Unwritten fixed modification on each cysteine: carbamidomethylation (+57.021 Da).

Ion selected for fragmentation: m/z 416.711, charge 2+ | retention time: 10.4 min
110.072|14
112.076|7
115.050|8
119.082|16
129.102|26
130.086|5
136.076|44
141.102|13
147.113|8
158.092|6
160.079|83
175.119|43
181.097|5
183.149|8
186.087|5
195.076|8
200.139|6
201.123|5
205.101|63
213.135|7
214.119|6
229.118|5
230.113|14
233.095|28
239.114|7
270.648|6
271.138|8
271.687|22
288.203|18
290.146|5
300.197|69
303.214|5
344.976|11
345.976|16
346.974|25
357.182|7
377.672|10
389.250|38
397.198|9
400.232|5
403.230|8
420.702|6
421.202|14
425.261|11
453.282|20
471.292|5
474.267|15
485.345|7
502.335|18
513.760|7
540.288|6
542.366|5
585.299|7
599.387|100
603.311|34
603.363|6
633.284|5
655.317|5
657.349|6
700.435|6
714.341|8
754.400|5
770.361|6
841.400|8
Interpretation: TQEAIDR (90%)
Elemental formula: C33H57N11O14 | Matched intensity: 15% | Cleavages seen: 5 of 6 | Source protein: Ribosome recycling factor domain (A0A0F7SI28) | Residues: 129-135 | Observed mass: 831.407 Da | Order not shown by the fragments: T1-Q2
Annotated peaks: 175.119 y1+; 290.146 y2+; 403.230 y3+; 474.267 y4+; 603.311 y5+; 230.113 b2+; 158.092 y1-NH3+; 585.299 y5-H2O+; 714.341 y6-NH3+; 357.182 y6-H2O++

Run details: The sample was obtained from Phaffia rhodozyma. Experimental condition: strain: CBS 6938; genotype: wild type; material: cells; time: 12 h culture; extract: K-ε-GG ubiquitin remnant peptide enrichment. Peptides were produced with trypsin as the protease. Measured on Q Exactive HF-X (HCD).